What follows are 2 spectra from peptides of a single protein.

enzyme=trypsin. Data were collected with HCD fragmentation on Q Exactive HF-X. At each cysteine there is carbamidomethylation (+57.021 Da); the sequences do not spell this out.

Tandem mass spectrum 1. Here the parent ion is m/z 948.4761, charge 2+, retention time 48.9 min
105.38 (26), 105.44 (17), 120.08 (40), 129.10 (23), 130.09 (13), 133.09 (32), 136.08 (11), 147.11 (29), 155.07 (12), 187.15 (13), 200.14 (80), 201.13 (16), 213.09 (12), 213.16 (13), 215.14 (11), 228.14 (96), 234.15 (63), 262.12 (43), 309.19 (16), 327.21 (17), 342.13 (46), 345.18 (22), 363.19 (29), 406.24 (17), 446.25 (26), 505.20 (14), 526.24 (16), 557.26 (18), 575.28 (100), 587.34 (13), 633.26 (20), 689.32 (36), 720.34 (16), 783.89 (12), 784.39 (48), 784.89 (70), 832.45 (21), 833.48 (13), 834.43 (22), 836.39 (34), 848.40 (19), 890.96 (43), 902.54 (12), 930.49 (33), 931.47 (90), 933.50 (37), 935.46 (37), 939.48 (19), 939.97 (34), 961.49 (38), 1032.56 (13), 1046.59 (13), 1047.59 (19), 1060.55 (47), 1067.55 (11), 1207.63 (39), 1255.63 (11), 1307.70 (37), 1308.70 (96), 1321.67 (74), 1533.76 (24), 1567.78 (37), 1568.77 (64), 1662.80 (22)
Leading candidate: DREGYVQIVFNPDESK
P(correct): 99%
Runners-up: none close
Annotated peaks: 120.08 = immonium F, 129.10 = y1-H2O, 130.09 = y1-NH3, 136.08 = immonium Y, 147.11 = y1, 234.15 = y2, 342.13 = int PDE, 345.18 = y3-H2O, 363.19 = y3, 557.26 = y5-H2O, 575.28 = y5, 689.32 = y6, 720.34 = b6, 836.39 = y7, 848.40 = b7, 890.96 = y15^2, 933.50 = a8, 935.46 = y8, 939.97 = p-NH3^2, 961.49 = b8, 1032.56 = a9, 1060.55 = b9, 1207.63 = b10, 1321.67 = b11, 1533.76 = b13, 1662.80 = b14

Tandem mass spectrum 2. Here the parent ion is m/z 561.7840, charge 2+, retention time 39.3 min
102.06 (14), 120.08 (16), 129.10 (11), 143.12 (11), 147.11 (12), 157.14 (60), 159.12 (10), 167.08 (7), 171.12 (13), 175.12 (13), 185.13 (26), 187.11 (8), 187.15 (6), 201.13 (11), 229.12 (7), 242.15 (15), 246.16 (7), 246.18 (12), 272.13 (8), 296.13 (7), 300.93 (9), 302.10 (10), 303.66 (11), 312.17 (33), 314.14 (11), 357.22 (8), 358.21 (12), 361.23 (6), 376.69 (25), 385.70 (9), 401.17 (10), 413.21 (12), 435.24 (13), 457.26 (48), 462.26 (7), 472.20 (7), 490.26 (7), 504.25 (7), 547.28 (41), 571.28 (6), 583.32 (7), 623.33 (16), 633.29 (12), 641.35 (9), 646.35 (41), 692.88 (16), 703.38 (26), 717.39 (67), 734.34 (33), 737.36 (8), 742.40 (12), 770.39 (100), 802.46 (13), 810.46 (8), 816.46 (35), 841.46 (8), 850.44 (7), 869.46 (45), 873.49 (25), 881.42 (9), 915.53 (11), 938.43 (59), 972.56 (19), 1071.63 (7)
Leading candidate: ALGFTEEEAR
P(correct): 99%
Runners-up: none close
Annotated peaks: 102.06 = immonium E, 120.08 = immonium F, 157.14 = a2, 175.12 = y1, 185.13 = b2, 242.15 = b3, 246.16 = y2, 504.25 = y4, 633.29 = y5, 734.34 = y6, 881.42 = y7, 938.43 = y8
Further peaks fit a co-eluting peptide: RVSNPSEVVAVGDEVK (3+, m/z 562.31): 147.11 = y1, 246.18 = y2, 457.26 = b4, 490.26 = y4, 547.28 = y5, 641.35 = b6, 646.35 = y6, 717.39 = y7, 770.39 = b7, 816.46 = y8, 869.46 = b8, 915.53 = y9

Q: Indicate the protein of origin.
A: Aspartate--tRNA ligase (aspS, A0A1D2K775, Brochothrix thermosphacta).

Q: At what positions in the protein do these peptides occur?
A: DREGYVQIVFNPDESK (42-57), ALGFTEEEAR (504-513).

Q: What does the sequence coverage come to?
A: They cover 4% of the protein, 26 of its 590 residues.